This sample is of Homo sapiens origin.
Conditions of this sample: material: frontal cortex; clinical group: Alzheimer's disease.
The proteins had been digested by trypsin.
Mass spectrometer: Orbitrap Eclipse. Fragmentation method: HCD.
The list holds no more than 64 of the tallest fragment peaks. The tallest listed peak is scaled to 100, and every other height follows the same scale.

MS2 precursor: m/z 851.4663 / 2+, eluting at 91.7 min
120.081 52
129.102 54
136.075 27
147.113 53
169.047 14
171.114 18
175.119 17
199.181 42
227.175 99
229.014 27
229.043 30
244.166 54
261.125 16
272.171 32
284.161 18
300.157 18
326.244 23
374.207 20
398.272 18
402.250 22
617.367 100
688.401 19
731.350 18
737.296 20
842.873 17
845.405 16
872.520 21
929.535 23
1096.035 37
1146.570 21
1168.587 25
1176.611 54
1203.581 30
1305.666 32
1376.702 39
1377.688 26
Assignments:
- 147.113: y(1)
- 244.166: y(2)
- 617.367: y(5)
- 688.401: y(6)
- 872.520: y(8)
- 929.535: y(9)
- 1176.611: y(11)
- 1305.666: y(12)
- 1376.702: y(13)
- 227.175: b(2)
- 326.244: b(3)
- 129.102: y(1)-H2O
- 199.181: a(2)
- 171.114: internal-VA
- 261.125: internal-PY
- 300.157: internal-VAE
- 374.207: internal-PYL
- 136.075: imm Y
Ranking: {"LLVAESC[+57.0215]GALAPYLPK": 0.99}
Modified residues: carbamidomethylation on C7
Elemental formula: C78H128N18O22S
Share of listed intensity explained: 62%
Cleavages seen: 10 of 15
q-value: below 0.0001
Organism: Homo sapiens
Measured neutral mass: 1700.918 Da